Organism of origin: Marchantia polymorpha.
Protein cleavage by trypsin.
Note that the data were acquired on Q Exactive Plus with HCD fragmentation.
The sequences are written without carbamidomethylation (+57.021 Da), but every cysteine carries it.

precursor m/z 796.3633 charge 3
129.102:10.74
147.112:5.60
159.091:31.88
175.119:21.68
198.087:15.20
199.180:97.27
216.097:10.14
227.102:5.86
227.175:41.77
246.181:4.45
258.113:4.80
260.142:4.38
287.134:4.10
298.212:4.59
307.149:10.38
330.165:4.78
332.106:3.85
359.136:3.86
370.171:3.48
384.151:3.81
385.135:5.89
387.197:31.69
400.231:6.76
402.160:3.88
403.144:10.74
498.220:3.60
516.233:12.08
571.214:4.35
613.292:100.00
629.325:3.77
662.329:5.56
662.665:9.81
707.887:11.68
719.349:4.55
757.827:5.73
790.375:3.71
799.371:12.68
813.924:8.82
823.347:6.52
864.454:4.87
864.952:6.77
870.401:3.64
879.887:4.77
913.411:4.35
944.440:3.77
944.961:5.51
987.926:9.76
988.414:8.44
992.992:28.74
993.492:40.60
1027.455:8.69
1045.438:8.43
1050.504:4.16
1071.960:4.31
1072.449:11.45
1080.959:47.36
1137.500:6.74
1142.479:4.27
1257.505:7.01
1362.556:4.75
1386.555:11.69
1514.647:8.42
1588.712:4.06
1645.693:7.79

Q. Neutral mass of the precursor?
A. First m/z − 1.00728, then × 3: 2386.068 Da.

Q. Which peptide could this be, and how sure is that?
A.
  IIADSEIMKEDDNNWPEPDR (confidence 0.99)

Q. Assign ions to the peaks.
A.
613.292 → y5
199.180 → a2
1080.959 → y18 2+
227.175 → b2
159.091 → Imm-W
387.197 → y3
175.119 → y1
799.371 → y6
1386.555 → y11
1072.449 → y18-NH3 2+
403.144 → int. ADSE
307.149 → y5 2+
987.926 → y16 2+
1027.455 → y8
1045.438 → y17 2+
1514.647 → y12
1645.693 → y13
1257.505 → y10
1137.500 → y19 2+
823.347 → y13 2+
227.102 → int. PE
757.827 → y12 2+
330.165 → int. SEI
879.887 → y14 2+
298.212 → b3
260.142 → int. MK
913.411 → y7
1071.960 → y18-H2O 2+
1142.479 → y9
1588.712 → b14
332.106 → int. DSE
370.171 → y3-NH3

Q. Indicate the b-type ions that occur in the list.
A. b2, b3 and b14.

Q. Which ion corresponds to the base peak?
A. The peak at m/z 613.292 is assigned to y5, which represents the last 5 residues (PEPDR), charge 1+.

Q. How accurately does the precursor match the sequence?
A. The error is -2.8 ppm relative to the theoretical m/z of 796.3655.